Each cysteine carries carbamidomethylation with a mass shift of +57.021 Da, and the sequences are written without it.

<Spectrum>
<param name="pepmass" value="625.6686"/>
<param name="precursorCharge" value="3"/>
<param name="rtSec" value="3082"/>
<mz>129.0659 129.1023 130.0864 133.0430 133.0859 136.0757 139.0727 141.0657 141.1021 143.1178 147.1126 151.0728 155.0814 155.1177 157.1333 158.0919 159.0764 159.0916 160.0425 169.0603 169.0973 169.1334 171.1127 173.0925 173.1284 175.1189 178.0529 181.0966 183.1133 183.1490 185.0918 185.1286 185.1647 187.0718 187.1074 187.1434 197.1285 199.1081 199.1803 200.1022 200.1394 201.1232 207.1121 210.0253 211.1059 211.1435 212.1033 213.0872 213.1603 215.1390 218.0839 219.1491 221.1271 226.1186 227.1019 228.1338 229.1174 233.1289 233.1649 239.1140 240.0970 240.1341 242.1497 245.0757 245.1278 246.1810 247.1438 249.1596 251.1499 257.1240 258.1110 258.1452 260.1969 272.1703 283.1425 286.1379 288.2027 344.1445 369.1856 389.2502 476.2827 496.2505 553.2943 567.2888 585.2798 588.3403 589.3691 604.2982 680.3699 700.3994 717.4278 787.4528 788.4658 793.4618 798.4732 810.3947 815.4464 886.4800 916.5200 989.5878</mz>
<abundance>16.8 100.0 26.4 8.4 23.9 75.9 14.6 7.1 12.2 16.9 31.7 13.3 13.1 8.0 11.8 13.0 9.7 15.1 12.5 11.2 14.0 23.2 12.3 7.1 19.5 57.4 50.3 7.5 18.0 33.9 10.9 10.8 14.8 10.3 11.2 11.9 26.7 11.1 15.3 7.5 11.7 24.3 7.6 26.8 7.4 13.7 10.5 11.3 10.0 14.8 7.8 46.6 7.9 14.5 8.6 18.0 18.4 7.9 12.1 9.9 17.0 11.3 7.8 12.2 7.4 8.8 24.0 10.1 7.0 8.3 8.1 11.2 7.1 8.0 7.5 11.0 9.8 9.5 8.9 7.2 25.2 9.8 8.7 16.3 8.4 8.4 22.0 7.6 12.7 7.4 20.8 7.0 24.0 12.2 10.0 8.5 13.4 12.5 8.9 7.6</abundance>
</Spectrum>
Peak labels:
175.1189	y1 +R
288.2027	y2 +I
389.2502	y3 +T
476.2827	y4 +S
589.3691	y5 +L
717.4278	y6 +Q
788.4658	y7 +A
916.5200	y8 +Q
247.1438	b2 +VF
604.2982	b5 +LDE
158.0919	y1-NH3
700.3994	y6-NH3
219.1491	a2
Candidate peptides:
1) VFLDEVQQQAQLSTIR	0.99
Mods: none
Elemental formula: C82H135N23O27
Theoretical neutral mass: 1873.9898 Da
Explained intensity: 18%
Backbone bonds with an ion: 10 of 15
Measured neutral mass: 1873.984 Da
Residues the ladder does not order: V1-F2, L3-E5, V6-Q8

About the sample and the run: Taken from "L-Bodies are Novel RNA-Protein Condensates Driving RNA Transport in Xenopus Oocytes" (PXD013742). The sample was obtained from Xenopus laevis. Sample details: material: oocyte lysate, cross-linked, size-exclusion void-volume fractions; time: stage II oocyte. The protease here was trypsin. Recorded on Q Exactive.